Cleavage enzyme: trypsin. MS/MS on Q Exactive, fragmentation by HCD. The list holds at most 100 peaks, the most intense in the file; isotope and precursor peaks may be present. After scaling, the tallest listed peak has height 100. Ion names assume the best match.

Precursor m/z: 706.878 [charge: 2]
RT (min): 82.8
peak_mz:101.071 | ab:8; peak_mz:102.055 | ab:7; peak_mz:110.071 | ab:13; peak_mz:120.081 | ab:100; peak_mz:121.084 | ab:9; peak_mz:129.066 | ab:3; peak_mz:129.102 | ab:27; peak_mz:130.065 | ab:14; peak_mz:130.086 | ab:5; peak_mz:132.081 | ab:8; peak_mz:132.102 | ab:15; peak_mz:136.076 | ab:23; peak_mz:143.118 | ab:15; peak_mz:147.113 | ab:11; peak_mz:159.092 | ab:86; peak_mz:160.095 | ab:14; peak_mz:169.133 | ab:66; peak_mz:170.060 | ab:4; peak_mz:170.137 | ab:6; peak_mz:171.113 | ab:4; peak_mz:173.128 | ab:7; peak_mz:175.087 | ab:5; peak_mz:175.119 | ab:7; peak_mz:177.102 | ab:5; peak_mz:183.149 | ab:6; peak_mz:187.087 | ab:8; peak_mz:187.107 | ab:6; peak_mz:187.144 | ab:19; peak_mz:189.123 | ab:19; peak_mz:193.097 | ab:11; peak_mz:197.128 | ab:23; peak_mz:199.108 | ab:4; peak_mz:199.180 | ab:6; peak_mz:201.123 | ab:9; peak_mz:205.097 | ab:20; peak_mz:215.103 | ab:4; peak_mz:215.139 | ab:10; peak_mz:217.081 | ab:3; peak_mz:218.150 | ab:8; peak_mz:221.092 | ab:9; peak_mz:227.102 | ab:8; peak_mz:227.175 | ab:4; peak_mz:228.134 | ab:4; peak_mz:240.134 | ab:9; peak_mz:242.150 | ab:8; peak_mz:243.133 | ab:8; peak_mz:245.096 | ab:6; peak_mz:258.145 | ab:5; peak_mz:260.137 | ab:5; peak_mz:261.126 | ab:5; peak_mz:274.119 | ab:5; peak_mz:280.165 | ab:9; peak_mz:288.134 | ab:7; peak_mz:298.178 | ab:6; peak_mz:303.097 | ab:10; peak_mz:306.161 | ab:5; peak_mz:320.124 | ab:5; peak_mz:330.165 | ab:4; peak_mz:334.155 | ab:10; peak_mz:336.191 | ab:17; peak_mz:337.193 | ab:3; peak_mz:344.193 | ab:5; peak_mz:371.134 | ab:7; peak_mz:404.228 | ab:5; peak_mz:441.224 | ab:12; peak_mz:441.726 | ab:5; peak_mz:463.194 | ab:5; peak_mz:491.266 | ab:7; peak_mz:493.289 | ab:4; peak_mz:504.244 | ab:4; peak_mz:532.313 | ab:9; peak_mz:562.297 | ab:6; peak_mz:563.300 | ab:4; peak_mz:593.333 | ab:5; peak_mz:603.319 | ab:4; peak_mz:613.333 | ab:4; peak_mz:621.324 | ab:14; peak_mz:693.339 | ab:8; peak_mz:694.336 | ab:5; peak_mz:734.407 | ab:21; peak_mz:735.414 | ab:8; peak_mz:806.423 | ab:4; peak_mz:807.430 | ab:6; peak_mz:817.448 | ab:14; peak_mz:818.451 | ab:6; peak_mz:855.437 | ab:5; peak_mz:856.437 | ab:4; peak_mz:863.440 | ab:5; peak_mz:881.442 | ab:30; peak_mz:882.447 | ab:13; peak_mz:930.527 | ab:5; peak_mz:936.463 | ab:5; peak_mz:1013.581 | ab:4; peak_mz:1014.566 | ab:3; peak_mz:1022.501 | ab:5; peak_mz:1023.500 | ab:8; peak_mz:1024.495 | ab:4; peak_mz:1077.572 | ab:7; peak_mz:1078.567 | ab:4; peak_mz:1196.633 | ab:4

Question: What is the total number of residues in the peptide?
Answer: It contains 12 residues.

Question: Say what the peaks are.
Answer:
* 132.102 = y(1)
* 189.123 = y(2)
* 336.191 = y(3)
* 532.313 = y(5)
* 621.324 = b(5)
* 734.407 = b(6)
* 881.442 = b(7)
* 441.224 = b(7)^2
* 1077.572 = b(9)
* 171.113 = y(2)-H2O
* 504.244 = b(4)-H2O
* 603.319 = b(5)-H2O
* 817.448 = b(7)-CH4SO
* 863.440 = b(7)-H2O
* 330.165 = int(ETV)
* 102.055 = imm(E)
* 120.081 = imm(F)
* 136.076 = imm(Y)
* 121.084 = imm(F) 13C
* 337.193 = y(3) 13C
* 441.726 = b(7)^2 13C
* 735.414 = b(6) 13C
* 818.451 = b(7)-CH4SO 13C
* 882.447 = b(7) 13C
* 1078.567 = b(9) 13C

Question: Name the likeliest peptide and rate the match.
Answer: KYETVIM[Oxidation]PVFGI
Assignment confidence: almost certain

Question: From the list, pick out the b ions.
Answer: b5, b6, b7 and b9.

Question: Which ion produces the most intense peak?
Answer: m/z 120.081 corresponds to imm(F), i.e. the immonium ion of phenylalanine.

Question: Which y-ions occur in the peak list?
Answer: y1, y2, y3 and y5.